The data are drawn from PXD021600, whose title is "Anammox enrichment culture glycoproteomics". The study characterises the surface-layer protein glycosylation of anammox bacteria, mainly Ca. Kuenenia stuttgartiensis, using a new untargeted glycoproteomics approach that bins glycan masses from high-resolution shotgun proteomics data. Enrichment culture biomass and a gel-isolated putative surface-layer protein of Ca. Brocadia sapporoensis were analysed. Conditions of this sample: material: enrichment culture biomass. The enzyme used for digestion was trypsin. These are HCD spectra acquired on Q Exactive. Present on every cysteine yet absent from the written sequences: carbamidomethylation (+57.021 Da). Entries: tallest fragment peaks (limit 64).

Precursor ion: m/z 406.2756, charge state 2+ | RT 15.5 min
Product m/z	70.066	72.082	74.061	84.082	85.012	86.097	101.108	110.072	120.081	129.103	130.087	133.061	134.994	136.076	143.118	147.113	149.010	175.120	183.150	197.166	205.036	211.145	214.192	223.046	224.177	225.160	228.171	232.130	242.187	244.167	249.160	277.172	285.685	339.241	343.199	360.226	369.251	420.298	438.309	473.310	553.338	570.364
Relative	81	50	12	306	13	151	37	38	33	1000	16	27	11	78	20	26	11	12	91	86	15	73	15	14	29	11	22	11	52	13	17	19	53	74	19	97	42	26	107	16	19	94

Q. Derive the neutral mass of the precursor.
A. That works out to 810.537 Da: (m/z − 1.00728) × 2.

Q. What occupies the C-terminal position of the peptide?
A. Asparagine [N].

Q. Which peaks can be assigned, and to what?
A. 133.061: y1 +N | 232.130: y2 +V | 360.226: y3 +K | 473.310: y4 +I | 570.364: y5 +P | 285.685: y5++ | 242.187: b2 +KI | 339.241: b3 +P | 343.199: y3-NH3 | 553.338: y5-NH3 | 277.172: y5-NH3++ | 224.177: b2-H2O | 225.160: b2-NH3 | 101.108: a1 | 214.192: a2 | 438.309: internal PIKV | 70.066: immonium P | 72.082: immonium V | 84.082: immonium K-NH3 | 86.097: immonium L/I

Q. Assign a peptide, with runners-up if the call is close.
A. KIPIKVN
Assignment confidence: near certain
Other possibilities: none close

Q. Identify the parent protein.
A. Small heat shock protein-like protein (hsp, Q1PXG9, Kuenenia stuttgartiensis), residues 140 to 146.

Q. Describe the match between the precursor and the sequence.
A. m/z (calc) = 406.2736; error = +4.8 ppm.

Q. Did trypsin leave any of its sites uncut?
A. The missed-cleavage count is 2, with no cut after K1 and K5.

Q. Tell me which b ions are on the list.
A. b2 and b3.